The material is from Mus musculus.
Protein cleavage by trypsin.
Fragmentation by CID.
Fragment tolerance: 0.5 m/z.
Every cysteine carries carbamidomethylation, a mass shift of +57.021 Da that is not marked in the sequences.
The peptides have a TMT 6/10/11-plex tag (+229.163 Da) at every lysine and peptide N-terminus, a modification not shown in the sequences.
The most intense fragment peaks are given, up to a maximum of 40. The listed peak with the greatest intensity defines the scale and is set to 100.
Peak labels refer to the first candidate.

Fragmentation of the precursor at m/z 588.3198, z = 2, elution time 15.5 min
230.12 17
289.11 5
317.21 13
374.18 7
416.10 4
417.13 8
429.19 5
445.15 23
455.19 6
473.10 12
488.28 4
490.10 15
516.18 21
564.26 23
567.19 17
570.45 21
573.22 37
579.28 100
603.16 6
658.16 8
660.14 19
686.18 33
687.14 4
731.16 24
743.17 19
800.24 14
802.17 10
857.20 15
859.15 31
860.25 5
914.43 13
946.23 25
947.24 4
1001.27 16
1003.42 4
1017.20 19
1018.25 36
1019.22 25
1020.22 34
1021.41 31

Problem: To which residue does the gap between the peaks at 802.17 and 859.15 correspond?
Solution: Observed 56.98, residue mass 57.02, matched to glycine (G).

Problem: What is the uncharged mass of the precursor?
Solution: The calculation (m/z − 1.00728) × 2 returns 1174.625 Da.

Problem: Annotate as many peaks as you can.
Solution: a1 at 289.11, b1 at 317.21, b2 at 374.18, y5-NH3 at 416.10, a3 at 417.13, b3 at 445.15, y6-NH3 at 473.10, a4 at 488.28, y6 at 490.10, b4 at 516.18, b5 at 573.22, p-H2O++ at 579.28, y7 at 603.16, y8 at 660.14, b6 at 686.18, b6 13C at 687.14, y9 at 731.16, b7 at 743.17, b8 at 800.24, y10 at 802.17, b9 at 857.20, y11 at 859.15, y11 13C at 860.25, b10 at 914.43, b11 at 1001.27

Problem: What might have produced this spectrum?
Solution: SGAAGLGGGGSR
Confidence: 99%

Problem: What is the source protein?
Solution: Oxysterol-binding protein-related protein 10 (Osbpl10, S4R1M9), residues 46 to 57.

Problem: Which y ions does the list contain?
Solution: y6, y7, y8, y9, y10 and y11.